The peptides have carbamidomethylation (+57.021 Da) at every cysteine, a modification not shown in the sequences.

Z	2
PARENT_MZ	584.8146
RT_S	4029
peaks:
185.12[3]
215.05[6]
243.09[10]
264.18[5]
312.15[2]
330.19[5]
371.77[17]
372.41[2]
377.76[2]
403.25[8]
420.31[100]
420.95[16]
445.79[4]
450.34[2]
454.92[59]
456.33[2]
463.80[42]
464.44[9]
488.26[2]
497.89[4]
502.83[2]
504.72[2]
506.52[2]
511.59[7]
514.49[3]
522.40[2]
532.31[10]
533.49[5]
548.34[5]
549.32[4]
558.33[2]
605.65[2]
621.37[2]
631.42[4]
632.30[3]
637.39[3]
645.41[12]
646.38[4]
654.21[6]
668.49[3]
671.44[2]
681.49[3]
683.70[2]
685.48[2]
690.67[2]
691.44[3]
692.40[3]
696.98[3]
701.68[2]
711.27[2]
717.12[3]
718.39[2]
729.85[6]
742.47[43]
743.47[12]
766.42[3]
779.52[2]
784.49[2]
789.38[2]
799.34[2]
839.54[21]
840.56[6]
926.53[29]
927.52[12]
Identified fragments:
243.09  b2
330.19  b3
371.77  y6²⁺
403.25  y3
420.31  y7²⁺
454.92  y8-H2O²⁺
463.80  y8²⁺
532.31  y4
533.49  y4 iso1
637.39  b6
645.41  y5
646.38  y5 iso1
742.47  y6
743.47  y6 iso1
766.42  b7
839.54  y7
840.56  y7 iso1
926.53  y8
927.52  y8 iso1
Assignment: LESPPIERVE - 0.99
Mods: none
Elemental formula: C51H85N13O18
Monoisotopic mass: 1167.6136 Da
Matched intensity: 73%
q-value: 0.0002
Source protein: Eukaryotic translation initiation factor 3 subunit H (eif3h, Q9UT48)
Position in protein: 12-21
Protein's organism: Schizosaccharomyces pombe
Precursor neutral mass: 1167.615 Da
Order not shown by the fragments: L1-E2, R8-E10

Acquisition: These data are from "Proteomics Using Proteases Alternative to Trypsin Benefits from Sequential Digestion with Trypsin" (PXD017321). The sample was obtained from Schizosaccharomyces pombe OY26. The sample: strain: oy26; material: whole cell lysate; extract: in-gel digest with GluC. The proteins were cleaved with Glu-C. Which instrument and fragmentation? LTQ Orbitrap Elite and CID. Low-resolution MS/MS; allow 0.5 m/z on fragment masses.